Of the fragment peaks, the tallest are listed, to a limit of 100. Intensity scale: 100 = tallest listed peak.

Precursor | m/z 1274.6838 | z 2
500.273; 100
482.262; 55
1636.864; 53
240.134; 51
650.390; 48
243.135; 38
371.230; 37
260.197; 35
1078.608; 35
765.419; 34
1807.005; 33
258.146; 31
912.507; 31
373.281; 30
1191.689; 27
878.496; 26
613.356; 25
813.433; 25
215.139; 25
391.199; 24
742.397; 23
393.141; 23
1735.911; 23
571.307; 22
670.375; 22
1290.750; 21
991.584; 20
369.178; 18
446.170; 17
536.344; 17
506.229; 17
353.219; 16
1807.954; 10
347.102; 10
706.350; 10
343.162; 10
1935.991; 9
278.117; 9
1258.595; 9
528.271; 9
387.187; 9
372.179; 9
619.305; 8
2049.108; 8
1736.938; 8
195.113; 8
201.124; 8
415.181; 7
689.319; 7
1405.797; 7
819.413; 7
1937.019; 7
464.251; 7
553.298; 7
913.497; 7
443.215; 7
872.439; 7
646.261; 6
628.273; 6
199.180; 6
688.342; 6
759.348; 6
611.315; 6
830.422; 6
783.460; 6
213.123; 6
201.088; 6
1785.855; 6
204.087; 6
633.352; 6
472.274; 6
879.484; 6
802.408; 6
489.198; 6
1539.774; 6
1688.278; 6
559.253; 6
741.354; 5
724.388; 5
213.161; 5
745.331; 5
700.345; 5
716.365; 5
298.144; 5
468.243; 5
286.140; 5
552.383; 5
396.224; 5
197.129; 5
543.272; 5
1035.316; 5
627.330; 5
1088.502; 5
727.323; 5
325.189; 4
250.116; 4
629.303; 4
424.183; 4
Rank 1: IEKELEAVCQDVLSLLDNYLIK
ID confidence: 0.99
Could also be: n/a
Mods: none
Precursor mass error: +1.0 ppm
Intensity explained: 72%
Bond coverage: 18 of 21
From protein: 14-3-3 domain-containing protein (YWHAG, A0ABI7WEA2)
Residues: 89-110
Observed mass: 2547.353 Da
Assignments: 260.197 = y2; 373.281 = y3; 536.344 = y4; 650.390 = y5; 765.419 = y6; 878.496 = y7; 991.584 = y8; 1078.608 = y9; 1191.689 = y10; 1290.750 = y11; 1405.797 = y12; 1636.864 = y14; 1735.911 = y15; 1935.991 = y17; 2049.108 = y18; 243.135 = b2; 371.230 = b3; 500.273 = b4; 613.356 = b5; 742.397 = b6; 813.433 = b7; 912.507 = b8; 1258.595 = b11; 633.352 = y5-NH3; 353.219 = b3-H2O; 482.262 = b4-H2O; 724.388 = b6-H2O; 1539.774 = b14-H2O; 215.139 = a2; 472.274 = a4; 201.088 = internal-EA; 201.124 = internal-LS; 213.161 = internal-VL; 240.134 = internal-EK-H2O; 258.146 = internal-EK; 343.162 = internal-QDV; 347.102 = internal-CQD; 369.178 = internal-EKE-H2O; 372.179 = internal-ELE; 387.187 = internal-EKE; 391.199 = internal-NYL; 393.141 = internal-DNY; 443.215 = internal-ELEA; 446.170 = internal-VCQD

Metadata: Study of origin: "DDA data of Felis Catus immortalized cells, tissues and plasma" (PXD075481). Sample organism: Felis catus. Sample conditions: material: brain tissue; health: healthy. Enzymatic digestion was performed using trypsin. Fragmentation by HCD; spectra measured on Q Exactive HF.